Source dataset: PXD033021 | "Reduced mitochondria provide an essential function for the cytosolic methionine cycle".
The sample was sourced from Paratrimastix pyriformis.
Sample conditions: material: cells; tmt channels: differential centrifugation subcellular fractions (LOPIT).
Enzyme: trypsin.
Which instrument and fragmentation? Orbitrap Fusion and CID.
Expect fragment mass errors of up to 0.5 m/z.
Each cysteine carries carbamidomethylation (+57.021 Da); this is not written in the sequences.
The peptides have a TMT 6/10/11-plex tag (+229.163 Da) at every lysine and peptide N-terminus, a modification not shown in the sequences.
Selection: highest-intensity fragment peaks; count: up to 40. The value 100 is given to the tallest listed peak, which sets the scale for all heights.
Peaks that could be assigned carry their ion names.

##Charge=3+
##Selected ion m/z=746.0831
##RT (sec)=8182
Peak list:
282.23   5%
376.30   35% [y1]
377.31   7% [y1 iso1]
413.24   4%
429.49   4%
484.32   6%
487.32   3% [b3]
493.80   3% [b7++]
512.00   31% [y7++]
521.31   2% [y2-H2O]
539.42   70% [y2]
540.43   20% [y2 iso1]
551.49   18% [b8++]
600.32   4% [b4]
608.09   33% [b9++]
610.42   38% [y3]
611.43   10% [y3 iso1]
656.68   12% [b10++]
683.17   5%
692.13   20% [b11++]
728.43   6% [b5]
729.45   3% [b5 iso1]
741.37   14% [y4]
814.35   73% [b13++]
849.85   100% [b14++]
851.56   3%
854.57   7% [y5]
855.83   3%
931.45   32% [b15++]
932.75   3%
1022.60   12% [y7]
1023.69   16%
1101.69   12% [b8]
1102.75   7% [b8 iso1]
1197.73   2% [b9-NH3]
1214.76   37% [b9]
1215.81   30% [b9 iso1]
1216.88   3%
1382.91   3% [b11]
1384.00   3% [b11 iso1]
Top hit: VSALQEEDLPAIMAYK
Estimated confidence: high
Modified residues: only the fixed ones
Calculated monoisotopic mass: 2235.2227 Da
Explained intensity: 93%
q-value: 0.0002
Neutral mass: 2235.227 Da
Order not fixed by the main ion series: V1-A3